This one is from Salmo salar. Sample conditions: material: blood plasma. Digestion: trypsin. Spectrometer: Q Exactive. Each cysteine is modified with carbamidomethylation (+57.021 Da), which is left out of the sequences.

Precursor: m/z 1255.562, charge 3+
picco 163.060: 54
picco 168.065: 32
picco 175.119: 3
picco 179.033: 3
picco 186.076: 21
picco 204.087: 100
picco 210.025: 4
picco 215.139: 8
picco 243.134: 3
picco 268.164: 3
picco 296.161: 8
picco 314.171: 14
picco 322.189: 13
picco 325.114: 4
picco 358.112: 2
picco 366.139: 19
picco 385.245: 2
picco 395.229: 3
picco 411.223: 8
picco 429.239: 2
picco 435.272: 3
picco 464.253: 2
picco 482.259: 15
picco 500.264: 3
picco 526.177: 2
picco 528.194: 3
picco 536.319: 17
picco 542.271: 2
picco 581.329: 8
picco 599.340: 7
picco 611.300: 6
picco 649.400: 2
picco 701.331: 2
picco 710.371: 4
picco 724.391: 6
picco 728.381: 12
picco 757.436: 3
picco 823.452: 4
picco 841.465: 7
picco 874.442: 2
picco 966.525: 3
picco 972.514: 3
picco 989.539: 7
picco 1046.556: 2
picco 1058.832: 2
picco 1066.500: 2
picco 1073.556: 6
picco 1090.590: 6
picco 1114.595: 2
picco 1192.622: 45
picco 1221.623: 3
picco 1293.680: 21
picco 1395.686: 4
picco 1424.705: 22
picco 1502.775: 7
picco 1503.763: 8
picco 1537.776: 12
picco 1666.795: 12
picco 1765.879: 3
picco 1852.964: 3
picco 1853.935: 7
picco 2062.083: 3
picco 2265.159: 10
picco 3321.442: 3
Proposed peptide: EIAVSVEIMTPEN[Glycan:HexNAc2Hex8]ITIFR
Reliability: very likely, 90%
Not ruled out: -
PTMs: an N-glycan of composition HexNAc2Hex8 on N13
Explained intensity: 57%
Backbone bonds with an ion: 12 of 17
Precursor neutral mass: 3763.664 Da
Residues whose order the peaks leave open: E1-I2, V4-V6, P11-N13
Labelled peaks: 168.065 ox HexNAc-2H2O, 175.119 y1, 186.076 ox HexNAc-H2O, 204.087 ox HexNAc, 215.139 a2, 243.134 b2, 296.161 b3-H2O, 314.171 b3, 322.189 y2, 366.139 ox HexHexNAc, 395.229 b4-H2O, 435.272 y3, 482.259 b5-H2O, 528.194 ox Hex2HexNAc, 536.319 y4, 581.329 b6-H2O, 599.340 b6, 649.400 y5, 710.371 b7-H2O, 728.381 b7, 823.452 b8-H2O, 841.465 b8, 972.514 b9, 989.539 y8, 1073.556 b10, 1090.590 y9, 1221.623 y10, 1395.686 b13-H2O, 2062.083 Y0, 2265.159 Y1